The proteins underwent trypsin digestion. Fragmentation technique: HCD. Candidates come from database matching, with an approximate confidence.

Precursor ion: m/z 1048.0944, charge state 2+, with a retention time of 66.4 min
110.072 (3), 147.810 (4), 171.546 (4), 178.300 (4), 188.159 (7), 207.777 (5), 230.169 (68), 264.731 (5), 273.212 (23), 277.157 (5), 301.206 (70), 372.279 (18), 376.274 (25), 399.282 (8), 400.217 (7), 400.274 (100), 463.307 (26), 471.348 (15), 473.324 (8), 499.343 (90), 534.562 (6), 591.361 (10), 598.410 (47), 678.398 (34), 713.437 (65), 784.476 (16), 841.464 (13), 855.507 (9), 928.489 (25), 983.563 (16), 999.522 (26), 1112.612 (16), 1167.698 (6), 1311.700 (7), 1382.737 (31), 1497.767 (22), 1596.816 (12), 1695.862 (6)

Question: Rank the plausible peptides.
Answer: (tmt)-AVVVN(deam)AAQLASYSQSK(tmt) [almost certain, 99%]

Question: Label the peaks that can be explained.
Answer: 230.169 -> intact tag | 273.212 -> a1 | 301.206 -> b1 | 372.279 -> a2 | 376.274 -> y1 | 400.217 -> QLAS internal | 400.274 -> b2 | 463.307 -> y2 | 471.348 -> a3 | 499.343 -> b3 | 591.361 -> y3 | 598.410 -> b4 | 678.398 -> y4 | 713.437 -> b5 | 784.476 -> b6 | 841.464 -> y5 | 855.507 -> b7 | 928.489 -> y6 | 983.563 -> b8 | 999.522 -> y7 | 1112.612 -> y8 | 1167.698 -> b10 | 1311.700 -> y10 | 1382.737 -> y11 | 1497.767 -> y12 | 1596.816 -> y13

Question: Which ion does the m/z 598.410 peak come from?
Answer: The peak at m/z 598.410 is b4: the first 4 residues (AVVV), charge 1+.

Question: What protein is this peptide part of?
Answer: Mitochondrial 2-oxoglutarate/malate carrier protein (SLC25A11, Q02978, Homo sapiens), residues 191 to 206 (other genes whose proteins hold it: 1).

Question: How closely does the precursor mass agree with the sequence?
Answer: theoretical_mz=1048.0936; error=+0.8 ppm.

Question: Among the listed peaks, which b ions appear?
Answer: b1, b2, b3, b4, b5, b6, b7, b8 and b10.